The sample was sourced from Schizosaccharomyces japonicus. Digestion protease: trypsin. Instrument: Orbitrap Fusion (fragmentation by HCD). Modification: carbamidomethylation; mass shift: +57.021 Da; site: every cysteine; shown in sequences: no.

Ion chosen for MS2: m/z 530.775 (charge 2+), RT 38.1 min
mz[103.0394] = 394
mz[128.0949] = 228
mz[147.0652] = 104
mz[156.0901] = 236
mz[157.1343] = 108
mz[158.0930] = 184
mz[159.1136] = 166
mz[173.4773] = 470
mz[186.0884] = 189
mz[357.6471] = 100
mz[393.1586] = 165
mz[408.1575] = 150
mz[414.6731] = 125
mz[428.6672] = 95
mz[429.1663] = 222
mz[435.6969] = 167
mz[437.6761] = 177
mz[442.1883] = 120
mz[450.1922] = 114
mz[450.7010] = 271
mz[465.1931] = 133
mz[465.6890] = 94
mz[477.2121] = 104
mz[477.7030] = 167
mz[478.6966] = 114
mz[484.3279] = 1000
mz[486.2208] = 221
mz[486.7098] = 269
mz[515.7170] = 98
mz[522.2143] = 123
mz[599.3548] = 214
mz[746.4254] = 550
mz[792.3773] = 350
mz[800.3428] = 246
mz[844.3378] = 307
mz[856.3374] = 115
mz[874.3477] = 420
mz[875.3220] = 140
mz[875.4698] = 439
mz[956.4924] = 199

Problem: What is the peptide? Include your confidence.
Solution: NAEFDPLVR
Conf.: very high
Alternatives: -

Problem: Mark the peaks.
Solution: a2 at 158.0930, b2 at 186.0884, y4 at 484.3279, y5 at 599.3548, y6 at 746.4254, y7 at 875.4698

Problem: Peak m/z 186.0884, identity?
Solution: The identity of the m/z 186.0884 peak is b2: the first 2 residues (NA), charge 1+.